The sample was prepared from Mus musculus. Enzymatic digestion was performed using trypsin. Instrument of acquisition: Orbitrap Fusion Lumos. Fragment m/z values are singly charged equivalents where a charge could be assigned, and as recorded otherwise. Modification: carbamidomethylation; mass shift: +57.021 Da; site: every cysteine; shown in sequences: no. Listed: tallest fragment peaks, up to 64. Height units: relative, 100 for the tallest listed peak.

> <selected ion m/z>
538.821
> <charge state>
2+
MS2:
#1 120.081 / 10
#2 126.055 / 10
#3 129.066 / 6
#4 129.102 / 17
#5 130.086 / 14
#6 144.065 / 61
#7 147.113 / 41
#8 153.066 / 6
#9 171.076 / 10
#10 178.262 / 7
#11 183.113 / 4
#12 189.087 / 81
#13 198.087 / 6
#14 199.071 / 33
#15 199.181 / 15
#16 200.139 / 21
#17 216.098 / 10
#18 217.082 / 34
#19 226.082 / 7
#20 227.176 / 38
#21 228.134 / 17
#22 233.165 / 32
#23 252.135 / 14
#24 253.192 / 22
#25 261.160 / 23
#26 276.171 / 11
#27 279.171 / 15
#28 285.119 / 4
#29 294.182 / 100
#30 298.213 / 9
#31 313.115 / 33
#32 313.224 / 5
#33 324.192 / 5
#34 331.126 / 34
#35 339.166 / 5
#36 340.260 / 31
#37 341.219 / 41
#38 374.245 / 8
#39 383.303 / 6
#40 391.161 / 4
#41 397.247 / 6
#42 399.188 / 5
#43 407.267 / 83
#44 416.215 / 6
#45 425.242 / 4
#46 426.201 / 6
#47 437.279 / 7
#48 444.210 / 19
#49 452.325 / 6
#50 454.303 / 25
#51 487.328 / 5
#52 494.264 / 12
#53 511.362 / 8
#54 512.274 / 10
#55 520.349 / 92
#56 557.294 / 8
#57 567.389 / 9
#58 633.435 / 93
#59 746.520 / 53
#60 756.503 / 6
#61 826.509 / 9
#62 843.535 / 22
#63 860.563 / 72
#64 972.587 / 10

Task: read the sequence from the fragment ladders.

Taking the precursor at m/z 538.821 with its charge of 2+, we get a neutral mass of 1075.627 Da.

For the y series, read from the C-terminus and start from water plus a proton (19.018):
y1 147.113: +128.095 = K
y2 294.182: +147.069 = F
y3 407.267: +113.085 = L/I
y4 520.349: +113.082 = L/I
y5 633.435: +113.086 = L/I
y6 746.520: +113.085 = L/I
y7 860.563: +114.043 = N
From the last y ion to the whole peptide (MH+): 216.07 = a gap that may be D + T, or E + S (this step gives no order)

Beginning at a proton (1.007), read the b ions from the N-terminus:
b2 217.082: +216.075 = a gap that may be D + T, or E + S (this step gives no order)
b3 331.126: +114.044 = N
b4 444.210: +113.084 = L/I
b5 557.294: +113.084 = L/I

Together the steps give [216.075 Da]NLLLLFK, with each open stretch written as its mass. Read L as L or I.

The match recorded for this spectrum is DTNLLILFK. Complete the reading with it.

- DT: calculated 216.075, observed 216.075
Peptide mass: 1075.628 Da (calculated).

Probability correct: 0.99
Peak annotations: 147.113 is y1 +K, 294.182 is y2 +F, 407.267 is y3 +L, 520.349 is y4 +I, 633.435 is y5 +L, 746.520 is y6 +L, 860.563 is y7 +N, 217.082 is b2 +DT, 331.126 is b3 +N, 444.210 is b4 +L, 557.294 is b5 +L, 129.102 is y1-H2O, 130.086 is y1-NH3, 276.171 is y2-H2O, 843.535 is y7-NH3, 199.071 is b2-H2O, 313.115 is b3-H2O, 426.201 is b4-H2O, 189.087 is a2, 416.215 is a4, 198.087 is int TN-H2O, 199.181 is int LL-CO, 200.139 is int NL-CO, 216.098 is int TN, 227.176 is int LL, 228.134 is int NL, 233.165 is int LF-CO, 261.160 is int LF, 340.260 is int LLI, 341.219 is int NLL, 374.245 is int ILF, 454.303 is int NLLI, 487.328 is int LILF, 120.081 is immonium F